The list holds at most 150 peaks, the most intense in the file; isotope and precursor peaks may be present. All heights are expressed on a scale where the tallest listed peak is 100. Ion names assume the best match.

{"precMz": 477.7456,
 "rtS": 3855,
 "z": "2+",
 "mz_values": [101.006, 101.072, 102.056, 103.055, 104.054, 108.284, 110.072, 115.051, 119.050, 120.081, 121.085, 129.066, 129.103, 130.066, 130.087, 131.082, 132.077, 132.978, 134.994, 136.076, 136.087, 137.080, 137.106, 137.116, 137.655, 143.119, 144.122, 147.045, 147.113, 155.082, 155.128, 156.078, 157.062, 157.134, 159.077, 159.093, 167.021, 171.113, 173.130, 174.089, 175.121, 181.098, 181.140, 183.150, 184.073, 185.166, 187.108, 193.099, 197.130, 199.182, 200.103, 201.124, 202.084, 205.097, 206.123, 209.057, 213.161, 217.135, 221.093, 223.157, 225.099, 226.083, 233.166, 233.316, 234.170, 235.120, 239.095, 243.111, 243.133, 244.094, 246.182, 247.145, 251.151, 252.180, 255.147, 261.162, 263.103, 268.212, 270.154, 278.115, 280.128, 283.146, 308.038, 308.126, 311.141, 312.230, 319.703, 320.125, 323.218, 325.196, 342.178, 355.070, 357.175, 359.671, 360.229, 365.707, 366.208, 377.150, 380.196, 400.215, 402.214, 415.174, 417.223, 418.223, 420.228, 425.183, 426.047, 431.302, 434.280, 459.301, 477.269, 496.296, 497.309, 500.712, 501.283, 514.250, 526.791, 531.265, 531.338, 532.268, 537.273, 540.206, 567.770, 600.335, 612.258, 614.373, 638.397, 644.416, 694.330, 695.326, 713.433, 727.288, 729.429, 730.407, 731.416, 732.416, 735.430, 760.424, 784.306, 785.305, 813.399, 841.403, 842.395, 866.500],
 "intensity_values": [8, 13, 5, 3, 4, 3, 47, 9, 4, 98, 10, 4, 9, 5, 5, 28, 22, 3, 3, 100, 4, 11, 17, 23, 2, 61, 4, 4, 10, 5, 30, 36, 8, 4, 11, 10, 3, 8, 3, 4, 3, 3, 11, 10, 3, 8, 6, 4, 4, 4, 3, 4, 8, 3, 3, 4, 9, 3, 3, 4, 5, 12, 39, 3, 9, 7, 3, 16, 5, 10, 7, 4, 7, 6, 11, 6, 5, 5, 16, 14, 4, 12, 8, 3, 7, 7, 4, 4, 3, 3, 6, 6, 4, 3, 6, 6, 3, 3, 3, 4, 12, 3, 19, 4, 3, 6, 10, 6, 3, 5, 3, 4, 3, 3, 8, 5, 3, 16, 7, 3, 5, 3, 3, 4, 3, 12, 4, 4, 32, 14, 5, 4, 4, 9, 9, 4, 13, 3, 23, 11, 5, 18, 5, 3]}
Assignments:
155.128: y1
270.154: y2
417.223: y3
531.265: y4
694.330: y5
841.403: y6
261.162: b2
137.116: y1-H2O
233.166: a2
425.183: FYN internal
540.206: YNFD internal
120.081: imm(F)
136.076: imm(Y)
121.085: imm(F) 13C
137.080: imm(Y) 13C
234.170: a2 13C
418.223: y3 13C
532.268: y4 13C
Call: LFYNFDK[+8.0142], probability 95%
Modified residues: a heavy SILAC label on K7 | Calculated mass: 953.4738 Da | Share of listed intensity explained: 32% | Bond coverage: 6 of 6 | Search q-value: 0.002 | Protein: DNA mismatch repair protein Msh6 (MSH6, P52701) | Location: 1036-1042 | Taxon: Homo sapiens | Order not shown by the fragments: none

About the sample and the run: The sample originates from Homo sapiens. Sample details: strain: SNU-16; material: cells; health: stomach cancer; fraction: fraction 6. Enzymatic digestion was performed using trypsin. The instrument was Q Exactive, and the fragmentation method was HCD.